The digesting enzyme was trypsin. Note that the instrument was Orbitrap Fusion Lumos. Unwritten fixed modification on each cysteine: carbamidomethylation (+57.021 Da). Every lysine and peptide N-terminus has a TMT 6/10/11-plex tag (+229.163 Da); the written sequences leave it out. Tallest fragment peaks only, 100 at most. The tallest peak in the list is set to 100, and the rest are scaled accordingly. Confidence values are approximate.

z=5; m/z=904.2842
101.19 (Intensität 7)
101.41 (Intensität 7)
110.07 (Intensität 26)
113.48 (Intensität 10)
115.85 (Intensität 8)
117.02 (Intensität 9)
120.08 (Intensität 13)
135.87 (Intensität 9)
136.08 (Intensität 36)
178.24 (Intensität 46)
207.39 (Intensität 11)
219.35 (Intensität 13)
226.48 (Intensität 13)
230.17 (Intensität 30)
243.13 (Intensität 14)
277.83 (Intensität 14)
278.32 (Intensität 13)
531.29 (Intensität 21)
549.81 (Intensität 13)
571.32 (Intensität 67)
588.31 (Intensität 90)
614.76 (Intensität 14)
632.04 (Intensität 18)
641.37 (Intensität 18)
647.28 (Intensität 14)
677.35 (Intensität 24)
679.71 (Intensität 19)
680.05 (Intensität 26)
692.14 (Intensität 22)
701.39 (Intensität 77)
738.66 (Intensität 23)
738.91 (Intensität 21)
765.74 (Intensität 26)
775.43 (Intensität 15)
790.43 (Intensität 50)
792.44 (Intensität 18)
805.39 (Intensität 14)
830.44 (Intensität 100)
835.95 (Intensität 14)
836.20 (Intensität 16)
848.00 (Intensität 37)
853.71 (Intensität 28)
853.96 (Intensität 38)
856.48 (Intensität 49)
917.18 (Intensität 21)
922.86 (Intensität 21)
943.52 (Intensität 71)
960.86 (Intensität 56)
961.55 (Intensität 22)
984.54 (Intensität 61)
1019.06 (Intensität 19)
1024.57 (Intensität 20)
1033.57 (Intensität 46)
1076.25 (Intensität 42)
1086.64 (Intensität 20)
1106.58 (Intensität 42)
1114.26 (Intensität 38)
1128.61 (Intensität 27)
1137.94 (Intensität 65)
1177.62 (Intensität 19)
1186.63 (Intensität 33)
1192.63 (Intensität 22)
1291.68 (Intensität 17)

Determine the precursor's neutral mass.
In daltons, 4516.385, from (m/z − 1.00728) × 5.

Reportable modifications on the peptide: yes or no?
No reportable modification.

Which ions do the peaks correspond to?
531.29 is y5, 588.31 is y6, 701.39 is y7, 830.44 is y8, 943.52 is y9, 1106.58 is y10, 1177.62 is y11, 677.35 is b4, 790.43 is b5, 856.48 is b11^2+, 571.32 is b11^3+, 961.55 is b13^2+, 641.37 is b13^3+, 1019.06 is b14^2+, 679.71 is b14^3+, 765.74 is b16^3+, 960.86 is b19^3+, 984.54 is b20^3+, 1033.57 is b21^3+, 1076.25 is b22^3+, 1114.26 is b23^3+, 1137.94 is b24^3+, 243.13 is internal-EL, 110.07 is H immonium, 120.08 is F immonium, 136.08 is Y immonium, 230.17 is cleaved tag, 680.05 is b14^3+ isotope

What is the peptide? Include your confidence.
CSSILLHGKEQPLDEELKDAFQNAYLELGGLGER - 0.99

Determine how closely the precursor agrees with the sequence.
theoretical_mz=904.2849; error=-0.8 ppm.

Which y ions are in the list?
y5, y6, y7, y8, y9, y10 and y11.

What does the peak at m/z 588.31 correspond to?
m/z 588.31 is labelled y6, which refers to the last 6 residues (GGLGER), charge 1+.